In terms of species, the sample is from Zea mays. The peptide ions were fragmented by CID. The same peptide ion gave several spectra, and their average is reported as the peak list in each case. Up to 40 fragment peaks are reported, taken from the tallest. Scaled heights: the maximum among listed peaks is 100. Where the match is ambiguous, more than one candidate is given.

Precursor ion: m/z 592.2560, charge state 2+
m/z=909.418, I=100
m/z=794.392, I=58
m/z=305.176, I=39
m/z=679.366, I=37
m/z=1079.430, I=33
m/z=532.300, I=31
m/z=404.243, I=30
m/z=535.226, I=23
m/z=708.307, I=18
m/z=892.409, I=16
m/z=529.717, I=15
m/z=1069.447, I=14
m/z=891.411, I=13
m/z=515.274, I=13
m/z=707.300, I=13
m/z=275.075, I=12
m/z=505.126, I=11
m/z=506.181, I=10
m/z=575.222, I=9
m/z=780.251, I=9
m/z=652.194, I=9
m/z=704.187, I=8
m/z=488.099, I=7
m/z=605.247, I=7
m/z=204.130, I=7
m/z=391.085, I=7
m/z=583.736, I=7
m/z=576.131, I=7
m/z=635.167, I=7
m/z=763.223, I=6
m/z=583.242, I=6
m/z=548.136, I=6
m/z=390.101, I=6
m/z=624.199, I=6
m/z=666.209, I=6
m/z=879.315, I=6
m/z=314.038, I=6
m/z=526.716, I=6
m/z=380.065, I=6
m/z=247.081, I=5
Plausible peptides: {"NC[Carbamidomethyl]DDFQVTGK": 0.99}
Modified residues: carbamidomethylation on C2
Calculated monoisotopic mass: 1182.4975 Da
Cleavages seen: 8 of 9
Residues whose order the peaks leave open: G9-K10
Annotation:
mz,ion
909.42,y8
794.39,y7
305.18,y3
679.37,y6
532.30,y5
404.24,y4
535.23,y9²⁺
1069.45,y9
891.41,y8-H2O
515.27,y5-NH3
275.08,b2
505.13,b4
506.18,internal DDFQ
780.25,b6
652.19,b5
488.10,b4-NH3
204.13,y2
391.09,internal C[Carbamidomethyl]DD
583.74,p-NH3²⁺
635.17,b5-NH3
763.22,b6-NH3
583.24,p-H2O²⁺
390.10,b3
624.20,a5
879.32,b7
526.72,y9-NH3²⁺
247.08,a2